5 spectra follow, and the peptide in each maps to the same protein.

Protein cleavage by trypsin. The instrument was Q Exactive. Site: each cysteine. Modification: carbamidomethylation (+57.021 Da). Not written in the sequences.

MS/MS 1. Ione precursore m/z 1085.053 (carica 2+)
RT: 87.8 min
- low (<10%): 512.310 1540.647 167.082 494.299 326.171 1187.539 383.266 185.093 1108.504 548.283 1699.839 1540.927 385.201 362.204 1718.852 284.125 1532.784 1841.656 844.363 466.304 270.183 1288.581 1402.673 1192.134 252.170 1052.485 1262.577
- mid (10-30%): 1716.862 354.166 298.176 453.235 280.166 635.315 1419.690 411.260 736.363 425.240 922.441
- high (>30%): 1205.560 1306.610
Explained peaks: 362.204 -> y(3) +NTK | 548.283 -> y(4) +W | 635.315 -> y(5) +S | 736.363 -> y(6) +T | 922.441 -> y(7) +W | 1108.504 -> y(9) +GE | 1205.560 -> y(10) +P | 1306.610 -> y(11) +T | 1419.690 -> y(12) +L | 1532.784 -> y(13) +L | 1716.862 -> y(15) +PS | 354.166 -> b(3) +[-17.0265]-QEI | 453.235 -> b(4) +V | 1187.539 -> y(10)-H2O | 1402.673 -> y(12)-NH3 | 1699.839 -> y(15)-NH3 | 326.171 -> a(3) | 425.240 -> a(4) | 167.082 -> internal PS-H2O | 185.093 -> internal PS | 280.166 -> internal PSL-H2O | 284.125 -> internal PGE | 298.176 -> internal PSL | 411.260 -> internal PSLL | 512.310 -> internal PSLLT
Proposed sequence: [-17.0265]-QEIVPSLLTPGEWTSWNTK
Posterior probability: 99%
Close rivals: -

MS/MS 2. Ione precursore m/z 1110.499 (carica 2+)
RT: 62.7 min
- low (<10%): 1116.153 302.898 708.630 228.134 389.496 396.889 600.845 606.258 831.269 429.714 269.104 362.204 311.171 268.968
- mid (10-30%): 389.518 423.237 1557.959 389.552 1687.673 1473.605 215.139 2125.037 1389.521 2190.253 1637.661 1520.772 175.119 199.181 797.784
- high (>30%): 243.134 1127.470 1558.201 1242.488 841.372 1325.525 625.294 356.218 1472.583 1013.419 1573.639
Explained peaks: 175.119 -> y(1) +R | 423.237 -> y(3) +TF | 625.294 -> y(5) +SD | 841.372 -> y(7) +TD | 1013.419 -> y(9) +GD | 1127.470 -> y(10) +N | 1242.488 -> y(11) +D | 1389.521 -> y(12) +M[+15.9949] | 1637.661 -> y(14) +TF | 243.134 -> b(2) +IE | 356.218 -> b(3) +I | 1325.525 -> y(12)-CH4SO | 1573.639 -> y(14)-CH4SO | 1687.673 -> y(15)-CH4SO | 215.139 -> a(2) | 228.134 -> internal LN
Proposed sequence: IEILNTFM[+15.9949]DNGDTDSDTFR
Posterior probability: 99%
Close rivals: -

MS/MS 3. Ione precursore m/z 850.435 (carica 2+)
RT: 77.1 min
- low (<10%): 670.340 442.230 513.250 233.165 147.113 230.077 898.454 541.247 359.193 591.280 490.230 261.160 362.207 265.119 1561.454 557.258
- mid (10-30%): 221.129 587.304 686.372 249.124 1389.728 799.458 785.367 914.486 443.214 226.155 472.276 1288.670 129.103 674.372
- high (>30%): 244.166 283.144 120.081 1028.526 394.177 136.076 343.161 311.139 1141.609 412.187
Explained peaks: 147.113 -> y(1) +K | 244.166 -> y(2) +P | 359.193 -> y(3) +D | 472.276 -> y(4) +L | 587.304 -> y(5) +D | 686.372 -> y(6) +V | 799.458 -> y(7) +I | 914.486 -> y(8) +D | 1028.526 -> y(9) +N | 1141.609 -> y(10) +I | 1288.670 -> y(11) +F | 1389.728 -> y(12) +T | 311.139 -> b(2) +FY | 412.187 -> b(3) +T | 129.103 -> y(1)-H2O | 226.155 -> y(2)-H2O | 394.177 -> b(3)-H2O | 541.247 -> b(4)-H2O | 283.144 -> a(2) | 221.129 -> internal TF-CO | 230.077 -> internal ND | 233.165 -> internal FI-CO | 249.124 -> internal TF | 261.160 -> internal FI | 265.119 -> internal YT | 343.161 -> internal IND | 362.207 -> internal TFI | 442.230 -> internal NDIV | 443.214 -> internal DIVD | 490.230 -> internal FIND | 120.081 -> F immonium | 136.076 -> Y immonium
Proposed sequence: FYTFINDIVDLDPK
Posterior probability: 99%
Close rivals: -

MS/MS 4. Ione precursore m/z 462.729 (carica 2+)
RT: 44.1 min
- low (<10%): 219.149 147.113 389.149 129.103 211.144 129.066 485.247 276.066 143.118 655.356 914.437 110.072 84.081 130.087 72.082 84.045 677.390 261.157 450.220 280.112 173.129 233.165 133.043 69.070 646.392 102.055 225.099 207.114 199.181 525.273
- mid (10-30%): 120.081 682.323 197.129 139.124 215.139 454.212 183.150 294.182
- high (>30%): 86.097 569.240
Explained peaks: 147.113 -> y(1) +K | 294.182 -> y(2) +F | 454.212 -> y(3) +C | 569.240 -> y(4) +D | 682.323 -> y(5) +I | 129.103 -> y(1)-H2O | 130.087 -> y(1)-NH3 | 102.055 -> a(1) | 215.139 -> a(2) | 276.066 -> internal DC | 389.149 -> internal IDC | 84.045 -> E-H2O immonium | 84.081 -> K-NH3 immonium | 86.097 -> L/I immonium | 120.081 -> F immonium | 133.043 -> C(cam) immonium
Proposed sequence: EIIDCFK
Posterior probability: 99%
Close rivals: -

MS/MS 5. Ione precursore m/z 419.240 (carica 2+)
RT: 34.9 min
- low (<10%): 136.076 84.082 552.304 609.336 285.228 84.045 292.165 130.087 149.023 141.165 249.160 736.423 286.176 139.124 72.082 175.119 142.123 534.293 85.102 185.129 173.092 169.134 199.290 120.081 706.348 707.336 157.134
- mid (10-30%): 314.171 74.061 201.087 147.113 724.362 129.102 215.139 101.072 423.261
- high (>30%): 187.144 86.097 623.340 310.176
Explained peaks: 147.113 -> y(1) +K | 310.176 -> y(2) +Y | 423.261 -> y(3) +I | 552.304 -> y(4) +E | 623.340 -> y(5) +A | 736.423 -> y(6) +L | 215.139 -> b(2) +TL | 286.176 -> b(3) +A | 129.102 -> y(1)-H2O | 130.087 -> y(1)-NH3 | 292.165 -> y(2)-H2O | 534.293 -> y(4)-H2O | 74.061 -> a(1) | 187.144 -> a(2) | 157.134 -> internal LA-CO | 173.092 -> internal AE-CO | 185.129 -> internal LA | 201.087 -> internal AE | 314.171 -> internal LAE | 84.045 -> E-H2O immonium | 84.082 -> K-NH3 immonium | 86.097 -> L/I immonium | 136.076 -> Y immonium
Proposed sequence: TLAEIYK
Posterior probability: 99%
Close rivals: -

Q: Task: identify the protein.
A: Transcription elongation factor GreA (greA, A0A0B7GV08, Treponema phagedenis).

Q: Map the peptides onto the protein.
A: TLAEIYK (121-127), EIIDCFK (262-268), QEIVPSLLTPGEWTSWNTK (401-419), IEILNTFMDNGDTDSDTFR (467-485), FYTFINDIVDLDPK (694-707).

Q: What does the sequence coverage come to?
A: 7% coverage, from 66 of 893 residues.